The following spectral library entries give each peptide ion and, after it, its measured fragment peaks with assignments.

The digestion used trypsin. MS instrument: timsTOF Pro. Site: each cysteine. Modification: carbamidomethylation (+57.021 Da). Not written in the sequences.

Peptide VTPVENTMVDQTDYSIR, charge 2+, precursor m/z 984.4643
301.149(1.9); 326.168(2.6) "internal-PVE"; 327.171(3.0); 375.232(5.0) "y3"; 397.241(8.4) "b4"; 440.209(5.6) "internal-PVEN"; 498.265(2.7); 501.223(2.6); 523.251(4.7); 526.279(9.1) "b5"
538.295(6.5) "y4"; 539.291(2.3); 622.318(2.1) "b6-H2O"; 623.309(2.3); 640.324(7.9) "b6"; 642.327(2.4); 653.316(7.1) "y5"; 672.296(4.1) "internal-PVENTM"; 702.344(2.9); 723.360(2.4) "b7-H2O"
724.325(2.0); 724.346(2.8) "b7-NH3"; 741.369(16.2) "b7"; 754.363(8.3) "y6"; 756.374(3.3); 771.367(2.5); 772.364(3.0); 786.859(2.5); 835.883(2.1) "y14++"; 854.402(1.9) "b8-H2O"
855.380(6.5) "b8-NH3"; 856.396(5.5); 865.312(2.5); 872.411(16.1) "b8"; 875.414(3.3); 875.899(5.5) "y15-NH3++"; 876.402(8.8) "y15-NH3++ isotope"; 876.889(4.4); 882.427(6.8) "y7"; 884.406(100.0) "y15++"
884.930(2.6); 926.426(2.0) "y16-NH3++"; 933.338(2.3); 934.923(5.7) "y16++"; 954.446(2.0); 954.463(3.0) "b9-NH3"; 962.903(2.4); 967.355(2.4); 971.475(14.6) "b9"; 973.476(2.5)
975.410(5.9); 975.459(14.3) "precursor-H2O++"; 976.454(23.1); 977.444(3.2); 986.339(2.4); 986.454(27.2); 986.999(2.3); 997.449(17.9) "y8"; 1096.518(13.3) "y9"; 1098.548(2.0)
1227.529(3.1); 1227.559(8.5) "y10"; 1328.613(5.3) "y11"; 1442.649(3.4) "y12"
Posterior probability: 99%